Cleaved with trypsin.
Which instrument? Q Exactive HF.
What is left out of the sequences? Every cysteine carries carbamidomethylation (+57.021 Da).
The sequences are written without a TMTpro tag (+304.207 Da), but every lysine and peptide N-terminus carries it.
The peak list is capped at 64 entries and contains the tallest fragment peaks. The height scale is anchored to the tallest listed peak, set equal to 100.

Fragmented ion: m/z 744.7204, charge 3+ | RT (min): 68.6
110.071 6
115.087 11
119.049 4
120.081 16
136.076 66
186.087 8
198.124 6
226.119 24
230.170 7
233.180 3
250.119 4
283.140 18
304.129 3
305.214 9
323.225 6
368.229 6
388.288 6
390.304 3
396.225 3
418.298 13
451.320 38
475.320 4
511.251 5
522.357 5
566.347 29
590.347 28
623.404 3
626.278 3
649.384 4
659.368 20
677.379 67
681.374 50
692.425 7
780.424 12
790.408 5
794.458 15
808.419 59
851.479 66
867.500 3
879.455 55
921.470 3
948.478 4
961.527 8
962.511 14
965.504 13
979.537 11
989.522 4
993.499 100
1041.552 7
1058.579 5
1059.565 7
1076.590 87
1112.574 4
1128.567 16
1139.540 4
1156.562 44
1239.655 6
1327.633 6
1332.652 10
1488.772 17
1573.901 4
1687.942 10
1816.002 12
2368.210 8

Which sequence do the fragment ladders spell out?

The 3+ precursor at m/z 744.7204 corresponds to a neutral mass of 2231.139 Da.

y series, reading in from the C-terminus, initial value water plus a proton (19.018):
y1 451.320: +432.302 = K(+304.21)
y2 566.347: +115.027 = D
y3 681.374: +115.027 = D
y4 794.458: +113.084 = L/I
y5 851.479: +57.021 = G
y6 979.537: +128.058 = Q
y7 1076.590: +97.053 = P
y8 1239.655: +163.065 = Y
The last y ion falls 992.49 short of MH+, which corresponds to residues not identified by this step

b ladder, starting at 1.007 for a proton, read from the N-terminus:
b1 418.298: +417.291 = L/I with the terminal +304.21
b2 475.320: +57.022 = G
b3 590.347: +115.027 = D
b4 677.379: +87.032 = S
b5 808.419: +131.040 = M
b6 879.455: +71.036 = A
b7 993.499: +114.044 = N
b8 1156.562: +163.063 = Y

The peptide matched here is LGDSMANYPQGLDDK; its mass is calculated as 2231.139 Da. The ladders do not distinguish L from I.

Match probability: 0.99
Peak annotations:
993.499: b7
1076.590: y7
677.379: b4
136.076: Imm-Y
851.479: y5
808.419: b5
879.455: b6
681.374: y3
1156.562: b8
451.320: y1
566.347: y2
590.347: b3
226.119: internal PQ
659.368: b4-H2O
283.140: internal PQG
1128.567: a8
794.458: y4
962.511: y6-NH3
418.298: b1
965.504: a7
780.424: a5
979.537: y6
305.214: tag ion
186.087: internal AN
961.527: y6-H2O
1059.565: y7-NH3
198.124: internal PQ-CO
1239.655: y8
511.251: internal PQGLD
790.408: b5-H2O
1058.579: y7-H2O
1139.540: b8-NH3
475.320: b2
649.384: a4
396.225: internal PQGL
626.278: internal PQGLDD
390.304: a1